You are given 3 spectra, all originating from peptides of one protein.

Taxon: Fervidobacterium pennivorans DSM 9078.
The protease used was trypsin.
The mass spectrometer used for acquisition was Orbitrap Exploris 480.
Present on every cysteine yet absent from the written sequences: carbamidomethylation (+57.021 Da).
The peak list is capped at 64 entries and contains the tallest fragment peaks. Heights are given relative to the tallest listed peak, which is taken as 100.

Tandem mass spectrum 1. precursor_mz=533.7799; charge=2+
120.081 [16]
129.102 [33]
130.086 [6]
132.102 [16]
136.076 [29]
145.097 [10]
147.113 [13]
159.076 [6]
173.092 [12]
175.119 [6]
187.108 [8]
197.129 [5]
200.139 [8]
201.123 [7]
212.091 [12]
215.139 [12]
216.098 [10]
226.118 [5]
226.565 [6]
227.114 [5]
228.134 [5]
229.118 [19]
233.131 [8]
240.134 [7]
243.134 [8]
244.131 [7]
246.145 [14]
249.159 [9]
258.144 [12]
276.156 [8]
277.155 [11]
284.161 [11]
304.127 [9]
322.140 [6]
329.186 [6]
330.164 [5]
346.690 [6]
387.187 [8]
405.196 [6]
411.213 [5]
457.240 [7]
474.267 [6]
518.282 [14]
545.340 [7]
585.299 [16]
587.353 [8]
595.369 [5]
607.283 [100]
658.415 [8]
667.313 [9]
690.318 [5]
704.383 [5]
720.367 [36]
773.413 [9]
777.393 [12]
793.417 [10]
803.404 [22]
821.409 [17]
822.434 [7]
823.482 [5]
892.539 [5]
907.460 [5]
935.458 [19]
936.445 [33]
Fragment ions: 120.081 is imm F; 132.102 is y1; 227.114 is b2-NH3; 228.134 is y2-H2O; 229.118 is y2-NH3; 246.145 is y2; 330.164 is y3-NH3; 411.213 is b7(2+); 607.283 is b5; 720.367 is b6; 793.417 is a7; 803.404 is b7-H2O; 821.409 is b7; 907.460 is a8; 935.458 is b8
Best hit: SRFTDITNL
Match probability: 0.98
Runners-up: none

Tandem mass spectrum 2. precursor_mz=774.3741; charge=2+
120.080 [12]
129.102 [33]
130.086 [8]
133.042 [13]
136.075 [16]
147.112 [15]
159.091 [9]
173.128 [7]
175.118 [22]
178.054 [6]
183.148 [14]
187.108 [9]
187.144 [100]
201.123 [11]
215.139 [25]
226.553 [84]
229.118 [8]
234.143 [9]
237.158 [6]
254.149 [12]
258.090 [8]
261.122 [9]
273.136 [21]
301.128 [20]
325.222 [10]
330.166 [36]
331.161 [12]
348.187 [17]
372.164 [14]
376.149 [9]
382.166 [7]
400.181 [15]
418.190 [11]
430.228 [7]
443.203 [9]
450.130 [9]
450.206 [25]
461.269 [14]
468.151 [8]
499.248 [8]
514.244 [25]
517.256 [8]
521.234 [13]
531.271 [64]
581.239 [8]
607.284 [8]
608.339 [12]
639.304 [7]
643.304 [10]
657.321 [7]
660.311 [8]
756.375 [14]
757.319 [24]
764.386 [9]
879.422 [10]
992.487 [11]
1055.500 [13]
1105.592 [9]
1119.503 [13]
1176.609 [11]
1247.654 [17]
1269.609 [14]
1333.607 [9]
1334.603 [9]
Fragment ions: 120.080 is imm F; 129.102 is y1-H2O; 130.086 is y1-NH3; 136.075 is imm Y; 147.112 is y1; 187.144 is a2; 215.139 is b2; 234.143 is y2; 330.166 is b3; 331.161 is y3-NH3; 348.187 is y3; 461.269 is y4; 608.339 is y5; 1119.503 is y9; 1269.609 is y11-CH4SO; 1333.607 is y11; 1334.603 is y11 13C
Best hit: TIDVSM[Oxidation]NYFLNSK
Match probability: 0.99
Runners-up: none

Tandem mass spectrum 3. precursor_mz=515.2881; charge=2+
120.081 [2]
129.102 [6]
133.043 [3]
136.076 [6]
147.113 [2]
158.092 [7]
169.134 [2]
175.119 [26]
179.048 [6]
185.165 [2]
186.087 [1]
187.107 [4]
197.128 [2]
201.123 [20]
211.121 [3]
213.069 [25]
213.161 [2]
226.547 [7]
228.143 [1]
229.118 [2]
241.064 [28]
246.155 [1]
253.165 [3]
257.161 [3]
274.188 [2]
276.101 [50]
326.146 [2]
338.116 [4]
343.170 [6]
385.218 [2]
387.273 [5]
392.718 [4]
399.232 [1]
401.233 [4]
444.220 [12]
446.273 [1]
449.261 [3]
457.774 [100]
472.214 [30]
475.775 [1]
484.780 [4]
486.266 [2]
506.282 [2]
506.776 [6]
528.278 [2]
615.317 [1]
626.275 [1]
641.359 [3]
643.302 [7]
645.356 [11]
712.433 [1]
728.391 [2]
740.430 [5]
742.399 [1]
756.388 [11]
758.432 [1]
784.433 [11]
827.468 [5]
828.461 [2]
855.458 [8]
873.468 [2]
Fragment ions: 158.092 is y1-NH3; 175.119 is y1; 185.165 is LV-CO internal; 201.123 is a2; 213.161 is LV internal; 229.118 is b2; 257.161 is y2-NH3; 274.188 is y2; 385.218 is b3; 387.273 is y3; 392.718 is y6-NH3(2+); 399.232 is IRE internal; 401.233 is y6(2+); 449.261 is y7-NH3(2+); 457.774 is y7(2+); 506.282 is precursor-H2O(2+); 506.776 is precursor-NH3(2+); 528.278 is IREE internal; 626.275 is b5-NH3; 643.302 is b5; 645.356 is y5; 728.391 is a6; 756.388 is b6; 784.433 is y6-NH3; 855.458 is b7
Best hit: DIREELVR
Match probability: 0.99
Runners-up: none

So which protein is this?
Uncharacterized stress-induced protein (Ferpe_1961, H9UER6).

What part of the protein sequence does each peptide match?
TIDVSMNYFLNSK (33-45), DIREELVR (217-224), SRFTDITNL (264-272).

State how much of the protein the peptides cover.
Covered residues: 30/291 (10%).